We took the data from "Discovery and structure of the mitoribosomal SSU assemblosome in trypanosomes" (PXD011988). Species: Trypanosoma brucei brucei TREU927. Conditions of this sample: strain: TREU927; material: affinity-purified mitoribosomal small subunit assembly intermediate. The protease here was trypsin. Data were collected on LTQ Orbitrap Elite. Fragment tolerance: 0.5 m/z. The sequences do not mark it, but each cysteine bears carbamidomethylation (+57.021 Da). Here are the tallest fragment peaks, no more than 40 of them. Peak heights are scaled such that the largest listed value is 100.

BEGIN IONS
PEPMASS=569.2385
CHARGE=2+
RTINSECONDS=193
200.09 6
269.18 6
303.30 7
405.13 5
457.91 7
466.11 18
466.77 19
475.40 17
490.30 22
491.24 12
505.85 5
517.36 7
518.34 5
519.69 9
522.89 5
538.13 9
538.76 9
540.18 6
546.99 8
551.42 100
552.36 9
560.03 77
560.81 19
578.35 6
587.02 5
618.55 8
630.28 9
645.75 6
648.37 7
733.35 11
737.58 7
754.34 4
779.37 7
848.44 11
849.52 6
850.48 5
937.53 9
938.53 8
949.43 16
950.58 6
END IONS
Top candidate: TSTDDQPMDK 0.99
Modified residues: none | Backbone bonds with an ion: 4 of 9 | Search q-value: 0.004 | Species: Trypanosoma brucei | Measured neutral mass: 1136.462 Da | Order taken from the database: T1-S2, D5-Q6, P7-K10
Explained peaks: 405.13 b4; 475.40 y8^2+; 490.30 y4; 560.03 p-18^2+; 630.28 b6-18; 648.37 b6; 733.35 y6; 848.44 y7; 849.52 y7 M+1; 949.43 y8; 950.58 y8 M+1